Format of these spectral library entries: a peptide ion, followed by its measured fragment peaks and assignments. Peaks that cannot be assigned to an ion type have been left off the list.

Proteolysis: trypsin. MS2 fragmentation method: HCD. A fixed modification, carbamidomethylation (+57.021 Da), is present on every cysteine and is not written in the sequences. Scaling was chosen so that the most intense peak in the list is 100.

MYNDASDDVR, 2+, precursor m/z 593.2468
87.06|11 (N immonium)
104.05|58 (M immonium)
136.08|54 (Y immonium)
159.08|16 (internal-AS)
175.12|41 (y1)
267.12|100 (a2)
274.19|80 (y2)
295.11|17 (b2)
330.13|18 (internal-DDV)
389.22|11 (y3)
591.27|21 (y5)
662.31|28 (y6)
777.34|22 (y7)
891.38|56 (y8)
1054.44|16 (y9)
Probability correct: 0.99

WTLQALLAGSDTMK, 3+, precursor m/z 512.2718
129.07|11 (internal-AG)
129.10|28 (y1-H2O)
130.09|12 (y1-NH3)
147.11|36 (y1)
157.13|11 (internal-AL-CO)
159.09|44 (W immonium)
185.13|12 (internal-AL)
187.14|11 (internal-TL-CO)
200.10|11 (internal-QA)
215.14|11 (internal-TL)
242.15|15 (internal-LQ)
270.12|11 (b2-H2O)
278.15|22 (y2)
288.13|16 (b2)
313.19|18 (internal-LQA)
331.12|10 (internal-AGSD)
343.20|11 (internal-TLQ)
361.14|17 (internal-GSDT)
379.20|29 (y3)
383.21|13 (b3-H2O)
414.23|18 (internal-TLQA)
494.23|10 (y4)
529.28|18 (b4)
581.26|16 (y5)
582.30|11 (b5-H2O)
583.29|12 (b5-NH3)
600.32|30 (b5)
638.28|86 (y6)
709.32|100 (y7)
713.40|13 (b6)
822.40|32 (y8)
Probability correct: 0.99

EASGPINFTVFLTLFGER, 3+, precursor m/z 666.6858
155.08|11 (internal-GP)
173.09|11 (a2)
175.12|26 (y1)
183.08|11 (b2-H2O)
233.16|17 (internal-FL-CO)
261.16|11 (internal-FL)
325.19|11 (internal-PIN)
327.13|10 (b4-H2O)
344.16|11 (y3-NH3)
361.18|27 (y3)
491.23|12 (y4-NH3)
508.25|71 (y4)
537.27|16 (b6-H2O)
621.33|44 (y5)
722.38|100 (y6)
835.47|50 (y7)
899.42|10 (b9-H2O)
982.54|67 (y8)
999.49|10 (b10-NH3)
1081.61|20 (y9)
1182.65|12 (y10)
Probability correct: 0.99